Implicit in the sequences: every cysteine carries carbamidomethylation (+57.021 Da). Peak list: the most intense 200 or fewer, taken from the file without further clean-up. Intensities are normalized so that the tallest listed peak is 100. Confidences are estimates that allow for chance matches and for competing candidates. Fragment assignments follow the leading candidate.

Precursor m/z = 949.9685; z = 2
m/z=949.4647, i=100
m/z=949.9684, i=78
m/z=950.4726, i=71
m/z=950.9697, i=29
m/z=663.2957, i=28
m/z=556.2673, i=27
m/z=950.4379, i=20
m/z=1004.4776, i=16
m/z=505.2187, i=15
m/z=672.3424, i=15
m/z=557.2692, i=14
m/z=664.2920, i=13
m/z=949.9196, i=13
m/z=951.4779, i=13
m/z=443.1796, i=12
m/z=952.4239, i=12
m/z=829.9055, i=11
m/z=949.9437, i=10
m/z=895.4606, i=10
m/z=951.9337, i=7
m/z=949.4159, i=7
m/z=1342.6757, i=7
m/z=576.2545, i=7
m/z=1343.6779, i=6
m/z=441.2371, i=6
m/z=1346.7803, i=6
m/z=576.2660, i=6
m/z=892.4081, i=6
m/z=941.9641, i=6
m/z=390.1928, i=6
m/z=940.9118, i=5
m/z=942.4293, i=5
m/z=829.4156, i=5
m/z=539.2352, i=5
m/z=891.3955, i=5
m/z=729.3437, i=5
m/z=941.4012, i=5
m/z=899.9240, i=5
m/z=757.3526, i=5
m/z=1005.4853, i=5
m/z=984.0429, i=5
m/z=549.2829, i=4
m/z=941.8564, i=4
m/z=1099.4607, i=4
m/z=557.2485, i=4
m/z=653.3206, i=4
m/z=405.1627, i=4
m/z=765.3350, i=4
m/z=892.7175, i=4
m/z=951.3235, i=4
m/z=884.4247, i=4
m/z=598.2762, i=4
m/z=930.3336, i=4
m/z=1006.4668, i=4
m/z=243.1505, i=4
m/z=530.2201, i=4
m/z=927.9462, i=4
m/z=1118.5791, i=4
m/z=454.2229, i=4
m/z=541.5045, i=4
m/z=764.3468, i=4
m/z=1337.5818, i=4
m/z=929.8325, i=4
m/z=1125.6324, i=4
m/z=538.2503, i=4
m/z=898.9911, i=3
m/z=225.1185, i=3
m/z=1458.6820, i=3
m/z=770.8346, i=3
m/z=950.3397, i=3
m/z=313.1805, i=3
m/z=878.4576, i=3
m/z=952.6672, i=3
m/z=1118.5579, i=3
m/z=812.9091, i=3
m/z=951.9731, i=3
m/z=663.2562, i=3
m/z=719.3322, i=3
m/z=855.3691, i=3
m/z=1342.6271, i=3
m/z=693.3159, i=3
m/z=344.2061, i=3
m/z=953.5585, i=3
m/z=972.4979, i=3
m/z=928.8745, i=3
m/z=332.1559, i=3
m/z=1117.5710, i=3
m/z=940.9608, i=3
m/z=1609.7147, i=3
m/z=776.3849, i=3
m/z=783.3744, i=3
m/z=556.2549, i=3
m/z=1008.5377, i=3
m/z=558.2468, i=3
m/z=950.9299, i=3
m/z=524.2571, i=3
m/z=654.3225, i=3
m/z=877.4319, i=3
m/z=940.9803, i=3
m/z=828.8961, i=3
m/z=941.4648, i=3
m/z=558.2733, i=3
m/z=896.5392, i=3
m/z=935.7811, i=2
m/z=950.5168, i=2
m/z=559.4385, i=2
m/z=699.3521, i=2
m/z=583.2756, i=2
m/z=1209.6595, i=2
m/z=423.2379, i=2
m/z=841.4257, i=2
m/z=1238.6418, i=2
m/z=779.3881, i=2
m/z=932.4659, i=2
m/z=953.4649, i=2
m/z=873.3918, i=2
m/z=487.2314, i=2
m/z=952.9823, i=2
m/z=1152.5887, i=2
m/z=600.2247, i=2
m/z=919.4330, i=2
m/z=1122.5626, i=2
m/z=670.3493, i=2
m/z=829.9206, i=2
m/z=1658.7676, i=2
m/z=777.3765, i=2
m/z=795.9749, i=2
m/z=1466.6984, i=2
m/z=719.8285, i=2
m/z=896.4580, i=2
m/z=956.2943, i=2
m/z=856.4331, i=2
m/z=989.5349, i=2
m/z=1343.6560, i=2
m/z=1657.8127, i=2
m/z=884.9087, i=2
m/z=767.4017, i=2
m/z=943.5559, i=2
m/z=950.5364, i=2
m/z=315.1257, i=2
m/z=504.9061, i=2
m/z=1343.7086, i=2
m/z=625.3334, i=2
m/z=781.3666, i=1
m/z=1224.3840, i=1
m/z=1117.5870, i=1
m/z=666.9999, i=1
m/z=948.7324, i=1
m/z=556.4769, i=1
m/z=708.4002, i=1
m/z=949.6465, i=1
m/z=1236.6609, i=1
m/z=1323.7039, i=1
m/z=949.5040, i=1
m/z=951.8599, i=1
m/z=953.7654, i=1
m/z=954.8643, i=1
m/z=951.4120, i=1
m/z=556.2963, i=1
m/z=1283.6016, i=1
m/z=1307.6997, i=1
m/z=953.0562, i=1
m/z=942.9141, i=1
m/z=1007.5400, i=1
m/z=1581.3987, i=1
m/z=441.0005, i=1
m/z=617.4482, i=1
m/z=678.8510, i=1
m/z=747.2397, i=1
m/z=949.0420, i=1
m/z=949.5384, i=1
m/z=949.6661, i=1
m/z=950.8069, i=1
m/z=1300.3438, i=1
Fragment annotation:
* 390.1928 = y_3+ +QDK
* 505.2187 = y_4+ +D
* 576.2660 = y_5+ +A
* 663.2957 = y_6+ +S
* 776.3849 = y_7+ +I
* 891.3955 = y_8+ +D
* 1004.4776 = y_9+ +L
* 1117.5710 = y_10+ +I
* 1342.6757 = y_12+ +PQ
* 729.3437 = y_13++ +D
* 828.8961 = y_15++ +AQ
* 313.1805 = b_3+ +LQA
* 441.2371 = b_4+ +Q
* 556.2673 = b_5+ +D
* 653.3206 = b_6+ +P
* 781.3666 = b_7+ +Q
* 1007.5400 = b_9+ +IL
* 1122.5626 = b_10+ +D
* 873.3918 = y_8-H2O+
* 884.4247 = y_16-NH3++
* 225.1185 = b_2-NH3+
* 423.2379 = b_4-H2O+
* 538.2503 = b_5-H2O+
* 539.2352 = b_5-NH3+
* 764.3468 = b_7-NH3+
* 877.4319 = b_8-NH3+
* 989.5349 = b_9-H2O+
* 940.9608 = precursor-NH3++
* 949.4647 = precursor++
* 315.1257 = int(AQD)
* 454.2229 = int(DPQI)
* 654.3225 = b_6+ iso1
* 941.4648 = precursor-NH3++ iso1
* 1005.4853 = y_9+ iso1
* 1008.5377 = b_9+ iso1
* 1118.5791 = y_10+ iso1
* 1343.6779 = y_12+ iso1
Candidate: LQAQDPQILDISADQDK at M+1
Certainty: 0.85
Modifications: none
Calculated mass: 1896.9429 Da
Intensity explained: 32%
Bond coverage: 13 of 16
Observed mass: 1897.922 Da (M+1 peak)
Residues whose order the peaks leave open: L1-Q2, Q15-K17

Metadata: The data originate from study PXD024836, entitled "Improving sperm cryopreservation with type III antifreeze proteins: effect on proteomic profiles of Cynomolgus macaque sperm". Recorded for this sample: organism: Macaca fascicularis; material: sperm. Cleavage enzyme: trypsin. These spectra were measured on timsTOF Pro.